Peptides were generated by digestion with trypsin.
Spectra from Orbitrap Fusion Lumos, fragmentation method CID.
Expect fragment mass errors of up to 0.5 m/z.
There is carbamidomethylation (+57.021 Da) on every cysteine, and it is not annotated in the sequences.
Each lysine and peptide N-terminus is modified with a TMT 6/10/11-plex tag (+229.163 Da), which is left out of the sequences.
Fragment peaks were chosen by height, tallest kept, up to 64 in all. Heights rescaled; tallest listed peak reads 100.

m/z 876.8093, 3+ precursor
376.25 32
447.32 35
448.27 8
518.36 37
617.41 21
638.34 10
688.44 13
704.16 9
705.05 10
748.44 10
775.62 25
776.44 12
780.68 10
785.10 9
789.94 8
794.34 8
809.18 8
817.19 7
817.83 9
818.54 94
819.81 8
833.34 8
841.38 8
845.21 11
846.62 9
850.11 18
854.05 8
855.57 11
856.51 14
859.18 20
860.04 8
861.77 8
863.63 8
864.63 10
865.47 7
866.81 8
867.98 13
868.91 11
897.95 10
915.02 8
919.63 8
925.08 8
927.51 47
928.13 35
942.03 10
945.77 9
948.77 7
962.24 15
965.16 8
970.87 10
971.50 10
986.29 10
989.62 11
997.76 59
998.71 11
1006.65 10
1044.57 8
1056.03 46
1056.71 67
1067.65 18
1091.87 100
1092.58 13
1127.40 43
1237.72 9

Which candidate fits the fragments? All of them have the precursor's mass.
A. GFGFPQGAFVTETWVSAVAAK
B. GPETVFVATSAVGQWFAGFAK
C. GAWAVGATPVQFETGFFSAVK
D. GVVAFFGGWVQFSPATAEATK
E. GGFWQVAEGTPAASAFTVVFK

The answer is GFGFPQGAFVTETWVSAVAAK, option A. Count the b and y ions that match: 10 for A, 4 for B, 3 for C, 5 for D and 2 for E.

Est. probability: 0.99
Marked peaks: 376.25 y_1, 447.32 y_2, 448.27 y_2 M+1, 518.36 y_3, 617.41 y_4, 638.34 b_4, 688.44 y_5, 775.62 y_6, 776.44 y_6 M+1, 785.10 b_13++, 856.51 y_7-H2O, 863.63 b_6, 927.51 b_15++, 997.76 b_17-H2O++, 1006.65 b_17++, 1056.03 b_18++, 1091.87 b_19++, 1127.40 b_20++, 1237.72 b_10